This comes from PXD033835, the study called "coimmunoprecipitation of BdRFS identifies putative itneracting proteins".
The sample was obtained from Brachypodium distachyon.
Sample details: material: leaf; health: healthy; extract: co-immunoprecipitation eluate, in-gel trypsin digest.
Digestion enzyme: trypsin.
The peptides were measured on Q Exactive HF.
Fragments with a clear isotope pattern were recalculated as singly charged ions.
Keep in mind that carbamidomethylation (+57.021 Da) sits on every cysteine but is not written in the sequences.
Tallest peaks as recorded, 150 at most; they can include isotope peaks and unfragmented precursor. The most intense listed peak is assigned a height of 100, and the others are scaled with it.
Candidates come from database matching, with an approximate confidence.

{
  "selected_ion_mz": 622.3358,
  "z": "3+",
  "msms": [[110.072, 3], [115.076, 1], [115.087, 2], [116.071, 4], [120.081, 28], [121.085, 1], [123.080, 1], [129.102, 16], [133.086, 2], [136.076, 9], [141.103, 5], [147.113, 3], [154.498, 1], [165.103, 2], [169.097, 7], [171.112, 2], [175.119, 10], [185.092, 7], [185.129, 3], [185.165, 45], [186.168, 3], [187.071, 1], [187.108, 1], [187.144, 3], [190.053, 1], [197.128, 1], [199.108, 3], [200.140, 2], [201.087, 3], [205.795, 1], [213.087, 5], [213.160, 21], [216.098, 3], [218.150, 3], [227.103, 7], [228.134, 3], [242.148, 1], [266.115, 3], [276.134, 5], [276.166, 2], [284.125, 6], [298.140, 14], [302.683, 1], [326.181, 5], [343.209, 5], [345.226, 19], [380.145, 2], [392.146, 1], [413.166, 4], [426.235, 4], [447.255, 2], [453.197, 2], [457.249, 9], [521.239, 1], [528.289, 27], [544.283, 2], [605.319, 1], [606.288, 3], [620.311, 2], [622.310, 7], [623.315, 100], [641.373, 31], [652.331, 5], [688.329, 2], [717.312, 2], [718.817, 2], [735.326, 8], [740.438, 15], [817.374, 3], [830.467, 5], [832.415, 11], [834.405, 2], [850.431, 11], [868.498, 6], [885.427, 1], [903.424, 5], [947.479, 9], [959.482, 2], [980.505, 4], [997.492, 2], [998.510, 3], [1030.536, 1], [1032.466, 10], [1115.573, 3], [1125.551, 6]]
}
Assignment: KAPEPEPTFQVLANPAR
Match probability: 99%
Other possibilities: none
PTMs: none
Calculated monoisotopic mass: 1863.9843 Da
Precursor mass error: +0.7 ppm
Intensity explained: 33%
Protein: 26S proteasome non-ATPase regulatory subunit 1 homolog (LOC100835233, I1I223)
Assigned peaks: 641.373 y6 | 120.081 imm F | 528.289 y5 | 740.438 y7 | 298.140 int APE | 832.415 b8-H2O | 850.431 b8 | 175.119 y1 | 457.249 y4 | 1125.551 b10 | 868.498 y8 | 343.209 y3 | 652.331 b6 | 326.181 y3-NH3 | 426.235 b4 | 453.197 int PEPE | 997.492 b9 | 200.140 b2 | 121.085 imm F iso1